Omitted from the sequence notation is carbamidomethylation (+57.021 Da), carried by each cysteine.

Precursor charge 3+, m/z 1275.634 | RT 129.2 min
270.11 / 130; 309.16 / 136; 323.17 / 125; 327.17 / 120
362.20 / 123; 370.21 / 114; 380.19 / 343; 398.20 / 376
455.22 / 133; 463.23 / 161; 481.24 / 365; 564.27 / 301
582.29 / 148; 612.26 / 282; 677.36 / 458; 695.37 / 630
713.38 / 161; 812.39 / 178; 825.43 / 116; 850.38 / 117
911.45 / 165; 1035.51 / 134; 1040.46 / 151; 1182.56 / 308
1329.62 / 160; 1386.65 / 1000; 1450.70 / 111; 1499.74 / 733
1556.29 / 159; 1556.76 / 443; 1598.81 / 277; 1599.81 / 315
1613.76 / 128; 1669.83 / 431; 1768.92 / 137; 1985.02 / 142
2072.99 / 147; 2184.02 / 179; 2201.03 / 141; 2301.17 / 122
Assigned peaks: no assignments
Candidate sequences: unknown
Observed mass: 3823.880 Da

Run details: Taxon: Homo sapiens. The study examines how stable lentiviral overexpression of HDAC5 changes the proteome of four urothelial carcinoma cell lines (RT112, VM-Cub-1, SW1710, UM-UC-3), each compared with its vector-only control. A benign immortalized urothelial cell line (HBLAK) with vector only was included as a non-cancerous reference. Sample details: strain: VM-CUB-1; material: cultured cells; genotype: empty vector control; health: urothelial carcinoma; medium: DMEM GlutaMAX with 10% fetal calf serum. Proteolysis was carried out with trypsin. Instrument used: Q Exactive. Fragmentation used: HCD.